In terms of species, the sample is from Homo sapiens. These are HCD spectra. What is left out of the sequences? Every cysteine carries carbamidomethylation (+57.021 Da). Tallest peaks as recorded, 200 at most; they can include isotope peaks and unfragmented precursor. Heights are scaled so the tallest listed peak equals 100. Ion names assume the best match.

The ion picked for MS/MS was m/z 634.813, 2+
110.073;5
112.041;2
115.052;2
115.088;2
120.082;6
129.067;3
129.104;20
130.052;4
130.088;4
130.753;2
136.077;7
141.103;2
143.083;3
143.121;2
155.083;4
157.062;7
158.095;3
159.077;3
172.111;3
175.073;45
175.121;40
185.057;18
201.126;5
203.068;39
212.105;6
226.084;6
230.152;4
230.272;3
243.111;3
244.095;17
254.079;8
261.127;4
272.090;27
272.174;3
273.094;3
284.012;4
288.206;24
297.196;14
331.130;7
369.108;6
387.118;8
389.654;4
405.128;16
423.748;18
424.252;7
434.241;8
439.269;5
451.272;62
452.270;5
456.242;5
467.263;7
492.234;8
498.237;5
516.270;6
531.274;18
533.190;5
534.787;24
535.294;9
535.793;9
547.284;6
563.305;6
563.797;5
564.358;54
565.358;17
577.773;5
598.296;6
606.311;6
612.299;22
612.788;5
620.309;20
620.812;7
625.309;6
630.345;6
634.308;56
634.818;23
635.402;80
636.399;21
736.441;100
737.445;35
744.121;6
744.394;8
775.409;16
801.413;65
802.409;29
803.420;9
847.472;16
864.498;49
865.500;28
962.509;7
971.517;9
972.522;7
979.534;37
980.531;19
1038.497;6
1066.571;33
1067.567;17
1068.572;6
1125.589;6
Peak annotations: y1 +R (175.121) | y2 +I (288.206) | y3 +Y (451.272) | y4 +L (564.358) | y6 +TA (736.441) | y7 +Q (864.498) | y8 +D (979.534) | y9 +S (1066.571) | b2 +DS (203.068) | b4 +SD (405.128) | b5 +Q (533.190) | y1-NH3 (158.095) | y3-NH3 (434.241) | y7-NH3 (847.472) | y7-H2O++ (423.748) | y8-NH3 (962.509) | b2-H2O (185.057) | b3-H2O (272.090) | b4-H2O (387.118) | a2 (175.073) | prec++ (634.818) | internal DQ (244.095) | internal SDQ (331.130) | immonium Y (136.077) | b3-H2O isotope (273.094) | y7-H2O++ isotope (424.252) | y4 isotope (565.358) | y6 isotope (737.445) | y7 isotope (865.500) | y8 isotope (980.531) | y9 isotope (1067.567) | y9 2nd isotope (1068.572)
Rank 1: DSSDQTALYIR (99%)
Mods: none
Elemental formula: C53H85N15O21
Matched intensity: 54%
Backbone bonds with an ion: 8 of 10
Measured neutral mass: 1267.611 Da
Residues the ladder does not order: D1-S2, T6-A7